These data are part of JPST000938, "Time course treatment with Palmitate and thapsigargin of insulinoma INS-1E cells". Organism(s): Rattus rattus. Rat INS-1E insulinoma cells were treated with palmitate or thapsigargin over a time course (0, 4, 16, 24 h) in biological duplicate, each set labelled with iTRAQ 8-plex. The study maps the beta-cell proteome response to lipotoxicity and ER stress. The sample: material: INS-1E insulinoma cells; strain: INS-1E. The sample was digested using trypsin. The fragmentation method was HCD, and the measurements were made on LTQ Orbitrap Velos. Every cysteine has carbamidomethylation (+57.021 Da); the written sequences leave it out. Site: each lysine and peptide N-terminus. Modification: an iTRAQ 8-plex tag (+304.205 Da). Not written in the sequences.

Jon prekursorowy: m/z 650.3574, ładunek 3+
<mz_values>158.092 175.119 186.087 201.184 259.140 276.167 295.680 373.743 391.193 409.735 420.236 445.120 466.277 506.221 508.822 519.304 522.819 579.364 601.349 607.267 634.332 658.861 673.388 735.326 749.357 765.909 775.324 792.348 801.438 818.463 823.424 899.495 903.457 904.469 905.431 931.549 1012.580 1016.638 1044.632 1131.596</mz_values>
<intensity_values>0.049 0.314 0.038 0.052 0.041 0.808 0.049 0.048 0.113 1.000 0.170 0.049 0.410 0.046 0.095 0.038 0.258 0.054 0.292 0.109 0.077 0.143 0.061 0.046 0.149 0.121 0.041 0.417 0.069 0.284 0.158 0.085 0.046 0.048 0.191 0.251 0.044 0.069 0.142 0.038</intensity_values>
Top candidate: REIDLLLGQTDDTR (0.99)
PTMs: only the fixed ones; Formula: C75[13C]7H141N24[15N]O29; Theoretical neutral mass: 1948.0532 Da; Cleavages seen: 11 of 13; Measured neutral mass: 1948.050 Da; Residues whose order the peaks leave open: R1-E2, I3-D4
Peaks accounted for: 158.09 [y1-NH3], 175.12 [y1], 186.09 [GQ internal], 259.14 [y2-NH3], 276.17 [y2], 295.68 [b2^2], 391.19 [y3], 409.74 [b4^2], 466.28 [b5^2], 506.22 [y4], 522.82 [b6^2], 579.36 [b7^2], 607.27 [y5], 735.33 [y6], 775.32 [y7-NH3], 792.35 [y7], 801.44 [b4-NH3], 818.46 [b4], 905.43 [y8], 931.55 [b5], 1016.64 [a6], 1044.63 [b6], 1131.60 [y10]